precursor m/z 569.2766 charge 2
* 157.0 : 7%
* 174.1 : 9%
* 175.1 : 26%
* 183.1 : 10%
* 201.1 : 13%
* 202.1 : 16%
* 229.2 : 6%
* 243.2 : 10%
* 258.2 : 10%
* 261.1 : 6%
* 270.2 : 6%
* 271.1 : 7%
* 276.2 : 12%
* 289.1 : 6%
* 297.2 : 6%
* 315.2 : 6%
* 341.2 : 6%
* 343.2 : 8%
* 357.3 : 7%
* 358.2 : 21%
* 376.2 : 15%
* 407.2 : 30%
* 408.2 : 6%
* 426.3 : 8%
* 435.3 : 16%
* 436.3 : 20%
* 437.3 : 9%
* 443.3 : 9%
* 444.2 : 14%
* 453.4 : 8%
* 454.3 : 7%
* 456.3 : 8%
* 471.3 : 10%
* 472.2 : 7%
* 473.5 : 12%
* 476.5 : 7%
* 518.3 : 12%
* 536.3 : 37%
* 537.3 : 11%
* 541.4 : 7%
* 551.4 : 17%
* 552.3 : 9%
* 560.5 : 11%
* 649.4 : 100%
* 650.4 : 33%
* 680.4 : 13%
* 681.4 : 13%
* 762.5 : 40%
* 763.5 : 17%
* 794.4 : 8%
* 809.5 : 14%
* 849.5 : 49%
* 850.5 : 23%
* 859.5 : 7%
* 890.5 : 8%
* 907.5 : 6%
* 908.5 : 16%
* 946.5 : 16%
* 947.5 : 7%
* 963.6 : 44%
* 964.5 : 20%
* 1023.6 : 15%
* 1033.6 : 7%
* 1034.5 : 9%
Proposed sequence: SSNSIIEMEK 99%
Chemical formula: C46H80N12O19S
Calculated mass: 1136.5383 Da
Matched intensity: 61%
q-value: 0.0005
Stretches of unproven order: E9-K10
Fragment assignments:
276.2 y2
407.2 y3
536.3 y4
649.4 y5
762.5 y6
849.5 y7
963.6 y8
175.1 b2
289.1 b3
376.2 b4
258.2 y2-H2O
518.3 y4-H2O
946.5 y8-NH3
1033.6 y9-NH3
157.0 b2-H2O
271.1 b3-H2O
358.2 b4-H2O
471.3 b5-H2O
261.1 a3
560.5 parent-H2O 2+
408.2 y3 13C
537.3 y4 13C
650.4 y5 13C
763.5 y6 13C
850.5 y7 13C
947.5 y8-NH3 13C
964.5 y8 13C

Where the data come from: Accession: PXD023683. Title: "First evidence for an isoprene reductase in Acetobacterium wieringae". The sample: organism: enrichment culture (Acetobacterium wieringae and Comamonas sp.); material: cells; medium: H2/bicarbonate minimal medium; treatment: no isoprene; time: 10 days. Proteins were proteolysed with trypsin. Peptides were fragmented with HCD and the spectra were recorded on Orbitrap Fusion Lumos. MS2 resolution: low (0.5 m/z tolerance).